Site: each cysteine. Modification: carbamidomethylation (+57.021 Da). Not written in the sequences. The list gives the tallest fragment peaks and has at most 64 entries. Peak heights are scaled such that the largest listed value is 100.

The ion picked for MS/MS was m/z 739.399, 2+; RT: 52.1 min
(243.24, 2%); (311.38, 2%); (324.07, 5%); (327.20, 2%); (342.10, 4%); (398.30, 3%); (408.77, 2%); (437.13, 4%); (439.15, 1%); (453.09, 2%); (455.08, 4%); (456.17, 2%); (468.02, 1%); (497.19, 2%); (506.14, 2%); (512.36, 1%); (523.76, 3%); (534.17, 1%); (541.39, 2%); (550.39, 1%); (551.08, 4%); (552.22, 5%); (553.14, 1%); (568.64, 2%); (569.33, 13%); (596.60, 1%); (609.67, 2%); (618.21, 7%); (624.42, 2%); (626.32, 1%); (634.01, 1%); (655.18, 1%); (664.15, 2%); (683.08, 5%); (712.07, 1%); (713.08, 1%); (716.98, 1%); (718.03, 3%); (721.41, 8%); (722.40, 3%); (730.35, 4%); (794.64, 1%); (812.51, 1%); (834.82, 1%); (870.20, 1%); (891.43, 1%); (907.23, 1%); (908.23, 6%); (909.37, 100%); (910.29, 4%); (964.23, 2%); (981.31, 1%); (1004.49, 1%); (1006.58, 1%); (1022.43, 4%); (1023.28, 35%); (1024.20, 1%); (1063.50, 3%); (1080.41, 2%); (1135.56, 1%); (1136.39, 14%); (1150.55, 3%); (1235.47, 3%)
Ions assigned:
- 683.08: y7
- 909.37: y9
- 1023.28: y10
- 1136.39: y11
- 568.64: y11^2+
- 1235.47: y12
- 618.21: y12^2+
- 455.08: b4
- 569.33: b5
- 1080.41: b10
- 324.07: b3-H2O
- 437.13: b4-H2O
- 551.08: b5-H2O
- 552.22: b5-NH3
- 1063.50: b10-NH3
- 1150.55: b11-NH3
- 730.35: parent-H2O^2+
- 553.14: b5-NH3 isotope
- 910.29: y9 isotope
- 1024.20: y10 isotope
Proposed peptide: ELVLNPEGEVSSAK[+6.0201], secure
Formula: C57[13C]6H106N16O24 | Explained intensity: 71% | Measured neutral mass: 1476.783 Da

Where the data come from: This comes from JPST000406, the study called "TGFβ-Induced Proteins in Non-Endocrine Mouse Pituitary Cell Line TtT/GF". The sample comes from Mus musculus. Recorded for this sample: strain: TtT/GF; material: cultured cells; silac mix: vehicle (light) and SB431542 TGFβ receptor I inhibitor (heavy); fraction: fraction 2. Protein cleavage by trypsin. Spectrometer: LTQ Orbitrap. Fragment m/z values are accurate only to about 0.5.